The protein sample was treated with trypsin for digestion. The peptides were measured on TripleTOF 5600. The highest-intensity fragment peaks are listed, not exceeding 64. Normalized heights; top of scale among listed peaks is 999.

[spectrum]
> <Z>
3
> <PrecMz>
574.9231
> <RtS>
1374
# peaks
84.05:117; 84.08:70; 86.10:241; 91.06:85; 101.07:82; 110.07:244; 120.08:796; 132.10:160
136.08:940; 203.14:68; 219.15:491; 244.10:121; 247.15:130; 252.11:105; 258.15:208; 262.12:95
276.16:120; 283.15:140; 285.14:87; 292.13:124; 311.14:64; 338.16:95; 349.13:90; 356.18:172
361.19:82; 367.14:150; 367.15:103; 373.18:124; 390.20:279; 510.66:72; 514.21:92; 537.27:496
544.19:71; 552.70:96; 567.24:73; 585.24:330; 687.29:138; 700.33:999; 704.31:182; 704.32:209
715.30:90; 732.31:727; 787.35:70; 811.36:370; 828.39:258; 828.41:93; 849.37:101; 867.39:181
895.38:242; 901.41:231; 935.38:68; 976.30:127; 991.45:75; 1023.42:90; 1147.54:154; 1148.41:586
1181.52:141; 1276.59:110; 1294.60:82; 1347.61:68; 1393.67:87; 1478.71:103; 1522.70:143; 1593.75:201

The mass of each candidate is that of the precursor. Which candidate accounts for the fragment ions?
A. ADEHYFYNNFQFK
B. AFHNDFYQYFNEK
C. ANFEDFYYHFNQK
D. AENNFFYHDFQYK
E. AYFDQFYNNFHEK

Option B.

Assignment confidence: secure
What each peak is: y2 276.16, y3 390.20, y4 537.27, y5 700.33, y6 828.39, y7 991.45, b3 356.18, b5 585.24, b6 732.31, b7 895.38, b8 1023.42, y2-H2O 258.15, y3-NH3 373.18, y6-NH3 811.36, b3-H2O 338.16, b5-H2O 567.24, b11-H2O++ 715.30, a6 704.32, a7 867.39, int. HND 367.14, int. FHND 514.21, immonium H 110.07